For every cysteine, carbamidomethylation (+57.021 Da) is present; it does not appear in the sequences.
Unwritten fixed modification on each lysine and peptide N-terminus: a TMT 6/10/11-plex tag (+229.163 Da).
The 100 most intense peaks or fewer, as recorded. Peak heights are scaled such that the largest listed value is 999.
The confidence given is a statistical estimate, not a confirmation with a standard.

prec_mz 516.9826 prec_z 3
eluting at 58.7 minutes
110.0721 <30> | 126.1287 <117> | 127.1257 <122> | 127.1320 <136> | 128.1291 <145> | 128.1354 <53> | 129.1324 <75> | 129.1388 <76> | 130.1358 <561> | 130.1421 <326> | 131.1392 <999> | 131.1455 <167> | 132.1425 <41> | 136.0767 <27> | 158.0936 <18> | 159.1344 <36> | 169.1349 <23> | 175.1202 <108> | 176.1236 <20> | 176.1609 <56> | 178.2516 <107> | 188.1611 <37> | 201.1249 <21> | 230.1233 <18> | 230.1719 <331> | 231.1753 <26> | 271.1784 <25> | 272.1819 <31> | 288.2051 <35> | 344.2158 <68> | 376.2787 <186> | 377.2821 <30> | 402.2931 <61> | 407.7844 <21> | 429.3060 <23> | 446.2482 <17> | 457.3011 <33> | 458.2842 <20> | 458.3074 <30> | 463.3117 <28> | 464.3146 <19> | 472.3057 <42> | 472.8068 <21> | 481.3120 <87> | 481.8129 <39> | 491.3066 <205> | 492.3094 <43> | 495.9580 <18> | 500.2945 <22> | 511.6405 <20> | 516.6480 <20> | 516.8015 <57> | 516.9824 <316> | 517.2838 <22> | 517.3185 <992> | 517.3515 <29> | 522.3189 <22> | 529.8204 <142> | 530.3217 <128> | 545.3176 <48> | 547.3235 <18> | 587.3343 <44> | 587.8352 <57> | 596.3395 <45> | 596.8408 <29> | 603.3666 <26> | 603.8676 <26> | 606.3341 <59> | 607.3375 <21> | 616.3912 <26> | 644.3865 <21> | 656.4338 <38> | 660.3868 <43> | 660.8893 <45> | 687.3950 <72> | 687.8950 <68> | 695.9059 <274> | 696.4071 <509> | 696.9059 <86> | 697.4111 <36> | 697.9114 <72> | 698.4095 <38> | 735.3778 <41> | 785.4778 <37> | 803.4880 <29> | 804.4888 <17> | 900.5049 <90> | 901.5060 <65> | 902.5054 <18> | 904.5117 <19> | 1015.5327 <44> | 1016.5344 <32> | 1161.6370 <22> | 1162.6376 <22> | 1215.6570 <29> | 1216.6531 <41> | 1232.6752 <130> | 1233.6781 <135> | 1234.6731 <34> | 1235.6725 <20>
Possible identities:
#1 NLKEDDK (99%)
Modified residues: only the fixed ones
Calculated monoisotopic mass: 1547.9128 Da
Backbone bonds with an ion: 6 of 6
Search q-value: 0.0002
Species: Desulfitobacterium hafniense
Residues whose order the peaks leave open: none
Interpreted peaks:
131.14: reporter ion
130.14: reporter ion
230.17: whole tag
130.14: reporter ion
516.98: prec^3
491.31: y2
376.28: y1
131.15: reporter ion
128.13: reporter ion
529.82: b5^2
127.13: reporter ion
530.32: b5^2+i
127.13: reporter ion
126.13: reporter ion
129.14: reporter ion
129.13: reporter ion
344.22: b1
606.33: y3
587.84: b6^2+i
128.14: reporter ion
587.33: b6^2
492.31: y2+i
472.31: b4^2
735.38: y4
132.14: reporter ion+i
457.30: b2
377.28: y1+i
603.37: y6^2
231.18: whole tag+i
603.87: y6^2+i
429.31: a2
407.78: b3^2
472.81: b4^2+i
607.34: y3+i

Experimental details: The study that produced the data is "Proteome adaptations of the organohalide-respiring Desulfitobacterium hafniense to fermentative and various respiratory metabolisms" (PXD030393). The biological material was derived from Desulfitobacterium hafniense DCB-2. Conditions of this sample: strain: DCB-2; material: cells; extract: OFF-Gel peptide fraction; fraction: 02. The sample was digested using trypsin. Acquisition details: instrument Orbitrap Fusion Lumos, fragmentation HCD.